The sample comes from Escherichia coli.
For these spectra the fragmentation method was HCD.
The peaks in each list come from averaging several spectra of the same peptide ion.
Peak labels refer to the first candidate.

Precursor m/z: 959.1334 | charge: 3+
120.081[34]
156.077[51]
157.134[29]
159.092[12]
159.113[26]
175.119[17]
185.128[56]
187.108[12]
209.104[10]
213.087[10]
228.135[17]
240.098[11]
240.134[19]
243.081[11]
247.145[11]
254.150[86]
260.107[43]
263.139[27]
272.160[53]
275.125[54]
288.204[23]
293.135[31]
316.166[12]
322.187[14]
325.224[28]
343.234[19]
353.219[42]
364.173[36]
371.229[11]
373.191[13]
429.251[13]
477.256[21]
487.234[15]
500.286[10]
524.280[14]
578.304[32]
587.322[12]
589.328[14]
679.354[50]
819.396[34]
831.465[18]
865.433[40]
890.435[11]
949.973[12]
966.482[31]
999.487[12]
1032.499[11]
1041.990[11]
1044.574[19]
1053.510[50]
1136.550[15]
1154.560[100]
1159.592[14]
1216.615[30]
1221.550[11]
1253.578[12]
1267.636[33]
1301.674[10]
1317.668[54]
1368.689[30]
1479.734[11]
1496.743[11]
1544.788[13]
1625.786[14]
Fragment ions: y1 = 156.077, y2 = 293.135, y3 = 364.173, y4 = 477.256, y5 = 578.304, y6 = 679.354, y7 = 865.433, y8 = 966.482, y9 = 1053.510, y10 = 1154.560, y11 = 1267.636, y12 = 1368.689, y13 = 1496.743, y14 = 1625.786, y20++ = 1041.990, b2 = 185.128, b3 = 272.160, b4 = 371.229, y2-H2O = 275.125, y10-H2O = 1136.550, y13-NH3 = 1479.734, b3-H2O = 254.150, b4-H2O = 353.219, b5-H2O = 500.286, b6-H2O = 587.322, a2 = 157.134, a4 = 343.234, internal SV-CO = 159.113, internal SV = 187.108, internal AH = 209.104, internal VF = 247.145, internal LAH = 322.187, imm F = 120.081, imm W = 159.092
Candidates, best first:
- LASVFSSTGTGGGQEQTITSTWTTLAHH: 99%
Modifications: none
Molecular formula: C124H191N35O44
Calculated monoisotopic mass: 2874.3784 Da
Bond coverage: 18 of 27
Organism: Escherichia coli